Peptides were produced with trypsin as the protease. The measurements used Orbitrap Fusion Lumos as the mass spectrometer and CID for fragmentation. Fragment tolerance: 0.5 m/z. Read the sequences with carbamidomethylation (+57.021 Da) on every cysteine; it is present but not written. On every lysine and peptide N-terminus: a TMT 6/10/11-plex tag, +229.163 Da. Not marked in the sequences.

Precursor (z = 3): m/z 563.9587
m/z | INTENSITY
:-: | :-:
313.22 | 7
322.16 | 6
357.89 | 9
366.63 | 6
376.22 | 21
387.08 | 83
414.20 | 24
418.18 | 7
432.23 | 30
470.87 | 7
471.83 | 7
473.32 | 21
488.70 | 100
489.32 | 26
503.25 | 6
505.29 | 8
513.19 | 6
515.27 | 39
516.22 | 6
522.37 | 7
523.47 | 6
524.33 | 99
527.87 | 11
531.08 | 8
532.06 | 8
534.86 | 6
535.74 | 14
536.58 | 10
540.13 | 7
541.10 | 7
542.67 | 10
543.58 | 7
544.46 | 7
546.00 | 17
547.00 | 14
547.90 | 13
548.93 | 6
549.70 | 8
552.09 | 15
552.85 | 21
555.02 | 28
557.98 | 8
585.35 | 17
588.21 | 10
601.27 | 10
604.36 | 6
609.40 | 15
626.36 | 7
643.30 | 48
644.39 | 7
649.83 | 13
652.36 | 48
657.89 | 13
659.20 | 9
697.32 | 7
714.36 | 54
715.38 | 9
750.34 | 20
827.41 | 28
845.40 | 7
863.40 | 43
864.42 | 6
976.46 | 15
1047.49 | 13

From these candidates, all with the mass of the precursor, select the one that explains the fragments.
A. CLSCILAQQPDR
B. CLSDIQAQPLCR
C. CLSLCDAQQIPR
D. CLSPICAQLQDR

A

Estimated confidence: 99%
Fragment annotation: y(5)++ (322.16) | y(6)++ (357.89) | y(3) (387.08) | y(7)++ (414.20) | y(8)++ (470.87) | b(6)++ (488.70) | b(2) (503.25) | y(4) (515.27) | y(4) 13C (516.22) | b(7)++ (524.33) | y(10)-H2O++ (585.35) | b(8)++ (588.21) | y(5)-NH3 (626.36) | y(5) (643.30) | y(5) 13C (644.39) | b(9)++ (652.36) | y(6)-NH3 (697.32) | y(6) (714.36) | y(6) 13C (715.38) | b(4) (750.34) | y(7) (827.41) | b(5)-H2O (845.40) | b(5) (863.40) | b(5) 13C (864.42) | b(6) (976.46) | b(7) (1047.49)